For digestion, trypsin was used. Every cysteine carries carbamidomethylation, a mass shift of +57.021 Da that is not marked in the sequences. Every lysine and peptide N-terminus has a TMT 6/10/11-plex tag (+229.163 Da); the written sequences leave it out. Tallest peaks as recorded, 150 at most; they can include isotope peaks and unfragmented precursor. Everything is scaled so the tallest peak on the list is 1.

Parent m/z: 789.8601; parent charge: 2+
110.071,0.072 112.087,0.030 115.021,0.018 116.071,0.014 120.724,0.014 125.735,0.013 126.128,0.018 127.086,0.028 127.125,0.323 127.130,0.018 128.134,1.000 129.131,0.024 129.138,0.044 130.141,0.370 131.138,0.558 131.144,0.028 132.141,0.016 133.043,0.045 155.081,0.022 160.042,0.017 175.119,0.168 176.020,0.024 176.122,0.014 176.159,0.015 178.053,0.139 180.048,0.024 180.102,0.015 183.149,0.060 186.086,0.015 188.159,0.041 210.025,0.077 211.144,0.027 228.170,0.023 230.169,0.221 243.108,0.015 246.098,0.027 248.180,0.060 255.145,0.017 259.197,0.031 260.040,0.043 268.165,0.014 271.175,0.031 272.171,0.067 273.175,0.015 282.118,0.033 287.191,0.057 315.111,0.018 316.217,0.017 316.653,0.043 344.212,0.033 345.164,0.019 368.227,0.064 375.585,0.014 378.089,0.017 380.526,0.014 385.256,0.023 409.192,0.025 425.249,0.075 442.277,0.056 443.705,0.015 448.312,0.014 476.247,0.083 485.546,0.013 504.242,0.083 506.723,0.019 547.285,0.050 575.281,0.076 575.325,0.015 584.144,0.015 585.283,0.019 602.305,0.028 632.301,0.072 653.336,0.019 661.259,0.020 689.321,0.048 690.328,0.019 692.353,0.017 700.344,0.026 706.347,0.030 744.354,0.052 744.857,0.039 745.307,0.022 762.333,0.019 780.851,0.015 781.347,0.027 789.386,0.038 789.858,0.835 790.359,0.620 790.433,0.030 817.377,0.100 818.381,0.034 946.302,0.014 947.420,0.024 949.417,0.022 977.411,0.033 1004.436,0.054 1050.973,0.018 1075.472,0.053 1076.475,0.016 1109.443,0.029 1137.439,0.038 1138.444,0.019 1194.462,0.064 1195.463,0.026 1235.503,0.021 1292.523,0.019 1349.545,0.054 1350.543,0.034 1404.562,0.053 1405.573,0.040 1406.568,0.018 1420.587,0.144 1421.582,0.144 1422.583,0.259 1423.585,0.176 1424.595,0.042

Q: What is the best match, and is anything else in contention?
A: GGCAGGQCCGPLR
P(correct): 99%
Next best: none

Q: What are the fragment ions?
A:
- imm. R-NH3, 112.087
- reporter, 126.128
- reporter, 127.125
- reporter, 127.130
- reporter, 128.134
- reporter, 129.131
- reporter, 129.138
- reporter, 130.141
- reporter, 131.138
- reporter, 131.144
- reporter M+1, 132.141
- imm. C(cam), 133.043
- y1+, 175.119
- y1+ M+1, 176.122
- int(AGG), 186.086
- cleaved tag, 230.169
- int(GGQ), 243.108
- a1+, 259.197
- int(GPL), 268.165
- y2-NH3+, 271.175
- b1+, 287.191
- int(CGP), 315.111
- a2+, 316.217
- b2+, 344.212
- y3-NH3+, 368.227
- int(CCG), 378.089
- y3+, 385.256
- y4-NH3+, 425.249
- y4+, 442.277
- a3+, 476.247
- b3+, 504.242
- a4+, 547.285
- b4+, 575.281
- y5-NH3+, 585.283
- y5+, 602.305
- b5+, 632.301
- b6+, 689.321
- b6+ M+1, 690.328
- y6-NH3+, 745.307
- y6+, 762.333
- prec-H2O++, 780.851
- prec-NH3++, 781.347
- a7+, 789.386
- prec++, 789.858
- prec++ M+1, 790.359
- b7+, 817.377
- b7+ M+1, 818.381
- y8+, 947.420
- a8+, 949.417
- b8+, 977.411
- y9+, 1004.436
- y10+, 1075.472
- y10+ M+1, 1076.475
- a9+, 1109.443
- b9+, 1137.439
- b9+ M+1, 1138.444
- b10+, 1194.462
- b10+ M+1, 1195.463
- y11+, 1235.503
- y12+, 1292.523

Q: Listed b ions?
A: b1, b2, b3, b4, b5, b6, b7, b8, b9 and b10.

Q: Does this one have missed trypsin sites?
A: Zero missed sites.

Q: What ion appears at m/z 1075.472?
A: The m/z 1075.472 peak is y10+, meaning the last 10 residues (AGGQCCGPLR), charge 1+.